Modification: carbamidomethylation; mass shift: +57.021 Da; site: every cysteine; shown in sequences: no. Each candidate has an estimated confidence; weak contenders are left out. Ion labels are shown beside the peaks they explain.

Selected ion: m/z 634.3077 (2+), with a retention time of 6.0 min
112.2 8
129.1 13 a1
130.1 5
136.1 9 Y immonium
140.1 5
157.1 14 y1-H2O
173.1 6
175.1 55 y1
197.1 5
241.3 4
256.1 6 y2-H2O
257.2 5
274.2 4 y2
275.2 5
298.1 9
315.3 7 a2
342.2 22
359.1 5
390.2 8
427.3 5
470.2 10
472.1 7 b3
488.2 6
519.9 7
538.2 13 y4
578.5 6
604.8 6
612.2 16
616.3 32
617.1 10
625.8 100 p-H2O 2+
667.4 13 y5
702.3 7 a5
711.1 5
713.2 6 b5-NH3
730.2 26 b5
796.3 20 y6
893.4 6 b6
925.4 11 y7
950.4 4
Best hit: RWEEEYTVR (0.99)
Modified residues: none
Chemical formula: C56H82N16O18
Precursor error: +1.2 ppm
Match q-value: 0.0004
Stretches of unproven order: R1-W2

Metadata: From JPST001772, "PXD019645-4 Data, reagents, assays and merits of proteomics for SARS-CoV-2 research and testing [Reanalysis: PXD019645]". Proteolytic enzyme: trypsin. Instrument: Orbitrap Fusion Lumos. Fragment masses are of low resolution, good to about 0.5 m/z.